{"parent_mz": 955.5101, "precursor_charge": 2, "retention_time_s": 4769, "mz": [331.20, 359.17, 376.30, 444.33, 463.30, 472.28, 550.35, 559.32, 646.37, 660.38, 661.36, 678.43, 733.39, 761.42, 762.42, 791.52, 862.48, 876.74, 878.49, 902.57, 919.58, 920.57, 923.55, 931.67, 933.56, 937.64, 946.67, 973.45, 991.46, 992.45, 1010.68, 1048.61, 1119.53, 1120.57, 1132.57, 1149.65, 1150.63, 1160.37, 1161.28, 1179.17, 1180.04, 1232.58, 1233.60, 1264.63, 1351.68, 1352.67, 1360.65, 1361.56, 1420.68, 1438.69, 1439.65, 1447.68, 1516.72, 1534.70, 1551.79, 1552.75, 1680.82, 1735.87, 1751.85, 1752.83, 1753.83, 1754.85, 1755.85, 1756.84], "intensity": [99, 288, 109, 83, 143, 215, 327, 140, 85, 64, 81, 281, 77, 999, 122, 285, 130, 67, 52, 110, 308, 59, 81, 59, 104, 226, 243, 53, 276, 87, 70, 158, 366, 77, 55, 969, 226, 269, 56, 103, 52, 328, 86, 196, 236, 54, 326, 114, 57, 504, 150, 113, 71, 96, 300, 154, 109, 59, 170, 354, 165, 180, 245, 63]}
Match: (tmt)-EISSN(deam)TEQLQSSK(tmt) (confidence 99%)
PTMs: a TMT 6/10/11-plex tag on the N-terminus, deamidation on N5 and a TMT 6/10/11-plex tag on K13; Monoisotopic mass: 1909.0046 Da; Mass error: +0.5 ppm; Matched intensity: 79%; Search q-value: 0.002; Organism: Mus musculus; Stretches of unproven order: none
Assigned peaks: 331.20 (a(1)+); 359.17 (b(1)+); 376.30 (y(1)+); 444.33 (a(2)+); 463.30 (y(2)+); 472.28 (b(2)+); 550.35 (y(3)+); 559.32 (b(3)+); 646.37 (b(4)+); 660.38 (y(4)-H2O+); 661.36 (y(4)-NH3+); 678.43 (y(4)+); 733.39 (a(5)+); 761.42 (b(5)+); 762.42 (b(5)+ isotope); 791.52 (y(5)+); 862.48 (b(6)+); 902.57 (y(6)-NH3+); 919.58 (y(6)+); 920.57 (y(6)+ isotope); 946.67 (parent-H2O++); 973.45 (b(7)-H2O+); 991.46 (b(7)+); 992.45 (b(7)+ isotope); 1048.61 (y(7)+); 1119.53 (b(8)+); 1120.57 (b(8)+ isotope); 1132.57 (y(8)-NH3+); 1149.65 (y(8)+); 1150.63 (y(8)+ isotope); 1232.58 (b(9)+); 1233.60 (b(9)+ isotope); 1264.63 (y(9)+); 1351.68 (y(10)+); 1352.67 (y(10)+ isotope); 1360.65 (b(10)+); 1361.56 (b(10)+ isotope); 1420.68 (y(11)-H2O+); 1438.69 (y(11)+); 1439.65 (y(11)+ isotope); 1447.68 (b(11)+); 1516.72 (b(12)-H2O+); 1534.70 (b(12)+); 1551.79 (y(12)+); 1552.75 (y(12)+ isotope)

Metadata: Taxonomy: Mus musculus. Digestion was done with trypsin. Instrument used: Orbitrap Fusion Lumos. Fragmentation used: CID. The fragment scans are low resolution (about ±0.5 m/z).